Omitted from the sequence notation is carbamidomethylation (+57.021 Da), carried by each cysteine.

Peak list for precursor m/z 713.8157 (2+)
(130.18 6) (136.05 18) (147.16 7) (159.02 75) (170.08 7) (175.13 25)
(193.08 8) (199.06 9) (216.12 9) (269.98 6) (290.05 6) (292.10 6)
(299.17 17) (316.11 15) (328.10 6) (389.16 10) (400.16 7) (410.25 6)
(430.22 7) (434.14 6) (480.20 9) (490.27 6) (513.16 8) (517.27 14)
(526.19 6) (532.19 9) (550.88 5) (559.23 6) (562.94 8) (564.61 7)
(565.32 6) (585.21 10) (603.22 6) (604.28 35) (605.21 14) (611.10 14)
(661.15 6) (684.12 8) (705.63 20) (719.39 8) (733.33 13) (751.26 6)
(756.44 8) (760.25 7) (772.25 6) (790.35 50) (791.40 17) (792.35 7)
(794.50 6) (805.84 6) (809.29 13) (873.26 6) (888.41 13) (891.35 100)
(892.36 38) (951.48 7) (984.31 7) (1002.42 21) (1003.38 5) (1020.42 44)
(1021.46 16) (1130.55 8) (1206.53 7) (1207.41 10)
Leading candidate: GYWETGESNLDR
P(correct): 99%
Modifications: none; Calculated mass: 1425.6161 Da; Precursor mass error: +0.5 ppm; Intensity explained: 61%; Cleavages seen: 9 of 11; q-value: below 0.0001; Species: Trichodesmium erythraeum; Observed mass: 1425.617 Da
Peak assignments:
  136.05 imm(Y)
  159.02 imm(W)
  175.13 y1
  193.08 a2
  290.05 y2
  389.16 b3-H2O
  517.27 y4
  604.28 y5
  605.21 y5 iso1
  705.63 p-NH3^2
  733.33 y6
  772.25 y7-H2O
  790.35 y7
  791.40 y7 iso1
  891.35 y8
  892.36 y8 iso1
  1002.42 y9-H2O
  1020.42 y9
  1021.46 y9 iso1
  1206.53 y10

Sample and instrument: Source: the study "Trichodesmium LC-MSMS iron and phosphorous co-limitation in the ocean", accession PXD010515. Source organism: Trichodesmium erythraeum IMS101. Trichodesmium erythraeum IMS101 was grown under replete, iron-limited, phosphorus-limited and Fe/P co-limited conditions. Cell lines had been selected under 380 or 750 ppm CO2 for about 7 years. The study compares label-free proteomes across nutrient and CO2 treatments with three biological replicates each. Sample details: strain: IMS101. Digestion protease: trypsin. Spectra were acquired on Orbitrap Fusion. MS2 resolution: low (0.5 m/z tolerance).